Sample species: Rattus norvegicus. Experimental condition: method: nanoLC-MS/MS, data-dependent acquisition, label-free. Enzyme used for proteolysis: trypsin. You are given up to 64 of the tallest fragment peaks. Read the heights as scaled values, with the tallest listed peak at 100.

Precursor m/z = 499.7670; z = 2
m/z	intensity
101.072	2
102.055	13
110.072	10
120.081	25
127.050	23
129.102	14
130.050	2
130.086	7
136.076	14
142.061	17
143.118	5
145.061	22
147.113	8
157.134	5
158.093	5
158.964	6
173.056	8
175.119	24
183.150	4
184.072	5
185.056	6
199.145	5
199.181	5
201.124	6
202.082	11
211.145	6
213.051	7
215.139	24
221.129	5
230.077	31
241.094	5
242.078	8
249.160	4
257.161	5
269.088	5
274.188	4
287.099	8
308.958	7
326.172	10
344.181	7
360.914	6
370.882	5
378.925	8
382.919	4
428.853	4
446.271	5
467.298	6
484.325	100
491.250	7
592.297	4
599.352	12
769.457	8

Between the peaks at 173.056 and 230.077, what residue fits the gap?
The gap amounts to 57.021; the matching residue is glycine (G) at residue mass 57.021.

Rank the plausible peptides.
  (cam)-DGGIDPLVR, good

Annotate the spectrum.
145.061 → a1
158.093 → y1-NH3
173.056 → b1
175.119 → y1
183.150 → internal PL-CO
202.082 → a2
211.145 → internal PL
230.077 → b2
257.161 → y2-NH3
269.088 → b3-H2O
274.188 → y2
287.099 → b3
326.172 → internal IDP
467.298 → y4-NH3
484.325 → y4
491.250 → precursor-NH3++
599.352 → y5
769.457 → y7